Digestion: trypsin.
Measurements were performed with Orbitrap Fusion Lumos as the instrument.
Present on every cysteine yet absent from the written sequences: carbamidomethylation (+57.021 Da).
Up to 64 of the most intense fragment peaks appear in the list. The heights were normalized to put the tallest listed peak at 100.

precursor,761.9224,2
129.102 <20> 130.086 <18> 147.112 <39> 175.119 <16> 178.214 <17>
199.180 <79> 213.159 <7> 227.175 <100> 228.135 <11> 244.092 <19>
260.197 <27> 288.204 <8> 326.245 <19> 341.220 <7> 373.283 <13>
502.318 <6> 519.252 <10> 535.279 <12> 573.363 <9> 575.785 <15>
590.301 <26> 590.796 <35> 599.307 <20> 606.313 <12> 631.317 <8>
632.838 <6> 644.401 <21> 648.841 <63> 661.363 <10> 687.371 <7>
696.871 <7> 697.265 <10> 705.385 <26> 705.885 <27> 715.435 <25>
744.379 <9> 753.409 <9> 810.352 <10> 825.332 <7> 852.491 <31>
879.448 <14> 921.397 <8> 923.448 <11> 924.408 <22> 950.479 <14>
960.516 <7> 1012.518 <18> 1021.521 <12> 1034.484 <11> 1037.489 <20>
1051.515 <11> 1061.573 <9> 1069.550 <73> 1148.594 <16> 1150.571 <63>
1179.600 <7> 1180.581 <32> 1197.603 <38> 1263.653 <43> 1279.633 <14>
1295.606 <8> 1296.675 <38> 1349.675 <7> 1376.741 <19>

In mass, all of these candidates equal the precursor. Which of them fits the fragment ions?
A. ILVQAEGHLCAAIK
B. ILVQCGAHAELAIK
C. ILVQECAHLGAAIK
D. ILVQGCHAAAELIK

D.

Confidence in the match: secure
Assignments: y1-H2O 129.102; y1-NH3 130.086; y1 147.112; a2 199.180; int LV 213.159; b2 227.175; int VQ 228.135; y2 260.197; b3 326.245; int LVQ 341.220; y3 373.283; y4 502.318; y10²⁺ 535.279; y5 573.363; b11²⁺ 575.785; y11-H2O²⁺ 590.301; y11-NH3²⁺ 590.796; y11²⁺ 599.307; y6 644.401; y12²⁺ 648.841; y13-NH3²⁺ 696.871; y13²⁺ 705.385; y13²⁺ isotope 705.885; y7 715.435; p-NH3²⁺ 753.409; y8 852.491; b8 879.448; b9 950.479; y9 1012.518; b10 1021.521; y10 1069.550; b11 1150.571; y11-H2O 1179.600; y11-NH3 1180.581; y11 1197.603; b12 1263.653; y12-NH3 1279.633; y12 1296.675; b13 1376.741